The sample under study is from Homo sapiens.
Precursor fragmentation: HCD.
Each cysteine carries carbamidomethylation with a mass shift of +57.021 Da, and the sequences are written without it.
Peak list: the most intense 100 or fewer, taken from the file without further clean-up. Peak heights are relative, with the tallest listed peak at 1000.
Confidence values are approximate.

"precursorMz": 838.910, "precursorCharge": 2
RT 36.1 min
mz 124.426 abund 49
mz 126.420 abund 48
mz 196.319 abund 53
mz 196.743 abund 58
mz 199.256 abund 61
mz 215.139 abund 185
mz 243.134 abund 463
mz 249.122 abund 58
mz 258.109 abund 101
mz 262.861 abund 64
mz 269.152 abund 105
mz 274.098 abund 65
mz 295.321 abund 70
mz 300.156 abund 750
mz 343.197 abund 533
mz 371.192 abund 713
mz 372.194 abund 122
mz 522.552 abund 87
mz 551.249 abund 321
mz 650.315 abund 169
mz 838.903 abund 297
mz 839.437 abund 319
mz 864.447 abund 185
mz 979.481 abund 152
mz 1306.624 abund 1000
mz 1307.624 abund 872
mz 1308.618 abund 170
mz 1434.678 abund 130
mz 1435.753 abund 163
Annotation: y4 at 551.249, y5 +V at 650.315, y7 +TL at 864.447, y8 +D at 979.481, y11 +PTE at 1306.624, y13 +GA at 1434.678, b2 +LE at 243.134, b3 +G at 300.156, b4 +A at 371.192, a2 at 215.139, a4 at 343.197, parent^2 at 838.903, int EGA at 258.109, b4 M+1 at 372.194, y11 M+1 at 1307.624, y11 M+2 at 1308.618
Top hit: LEGAPTEDTLVQM[Oxidation]EK
Posterior probability: 99%
Theoretical neutral mass: 1675.7975 Da; Explained intensity: 84%; Bonds covered: 7 of 14; Residues whose order the peaks leave open: L1-E2, P5-E7, T9-L10, Q12-K15